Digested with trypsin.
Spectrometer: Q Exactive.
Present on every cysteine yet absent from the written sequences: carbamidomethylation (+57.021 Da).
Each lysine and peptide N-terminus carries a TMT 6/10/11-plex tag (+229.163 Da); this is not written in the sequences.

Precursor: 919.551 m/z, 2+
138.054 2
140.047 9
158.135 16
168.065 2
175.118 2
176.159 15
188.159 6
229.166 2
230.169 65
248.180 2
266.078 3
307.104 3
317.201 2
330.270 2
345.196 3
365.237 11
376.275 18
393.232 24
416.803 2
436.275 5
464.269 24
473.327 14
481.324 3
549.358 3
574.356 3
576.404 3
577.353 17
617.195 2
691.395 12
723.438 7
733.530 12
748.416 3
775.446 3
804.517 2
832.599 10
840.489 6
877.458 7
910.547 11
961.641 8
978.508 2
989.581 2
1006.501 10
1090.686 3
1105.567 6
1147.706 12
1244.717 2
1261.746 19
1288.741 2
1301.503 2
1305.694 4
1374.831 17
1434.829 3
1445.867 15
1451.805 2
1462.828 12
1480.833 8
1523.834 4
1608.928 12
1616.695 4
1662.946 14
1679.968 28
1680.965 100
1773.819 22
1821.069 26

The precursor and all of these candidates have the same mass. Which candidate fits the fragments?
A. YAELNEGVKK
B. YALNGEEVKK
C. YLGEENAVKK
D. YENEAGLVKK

B, that is, YALNGEEVKK. Matches among the b and y ions: 11 for A, 20 for B, 9 for C and 9 for D.

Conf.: 0.99
Fragment annotation: 230.17: intact tag; 464.27: b2+; 393.23: b1+; 1261.75: y7+; 376.28: y1+; 1374.83: y8+; 577.35: b3+; 1445.87: y9+; 1147.71: y6+; 691.40: b4+; 733.53: y2+; 1462.83: b9+; 910.55: prec-H2O++; 365.24: a1+; 1006.50: b7+; 832.60: y3+; 961.64: y4+; 877.46: b6+; 723.44: y9++; 1105.57: b8+; 436.28: a2+; 574.36: y6++; 1434.83: a9+; 549.36: a3+; 1090.69: y5+; 748.42: b5+; 1244.72: y7-NH3+; 978.51: a7+